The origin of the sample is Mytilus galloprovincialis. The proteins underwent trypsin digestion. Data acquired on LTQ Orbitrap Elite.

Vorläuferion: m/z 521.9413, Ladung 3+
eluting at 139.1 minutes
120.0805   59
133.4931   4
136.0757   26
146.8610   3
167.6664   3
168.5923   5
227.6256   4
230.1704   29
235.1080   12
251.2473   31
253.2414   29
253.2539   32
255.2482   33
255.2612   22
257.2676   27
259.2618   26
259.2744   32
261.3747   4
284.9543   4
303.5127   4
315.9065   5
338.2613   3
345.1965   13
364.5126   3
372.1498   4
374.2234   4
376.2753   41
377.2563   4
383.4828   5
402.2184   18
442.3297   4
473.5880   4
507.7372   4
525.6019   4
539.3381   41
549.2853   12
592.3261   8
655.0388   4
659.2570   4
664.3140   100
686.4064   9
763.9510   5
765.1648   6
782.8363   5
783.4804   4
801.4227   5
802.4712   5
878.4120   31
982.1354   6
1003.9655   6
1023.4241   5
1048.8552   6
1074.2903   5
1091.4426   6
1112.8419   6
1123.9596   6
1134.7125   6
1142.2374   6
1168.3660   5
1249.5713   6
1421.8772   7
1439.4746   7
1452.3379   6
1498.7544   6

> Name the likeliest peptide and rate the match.
(tmt)-N(deam)GFDVDFYK(tmt), 99%

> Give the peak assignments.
[(120.0805, "imm(F)"), (136.0757, "imm(Y)"), (230.1704, "intact tag"), (345.1965, "b1"), (374.2234, "a2"), (376.2753, "y1"), (402.2184, "b2"), (539.3381, "y2"), (549.2853, "b3"), (664.3140, "b4"), (686.4064, "y3"), (878.4120, "b6")]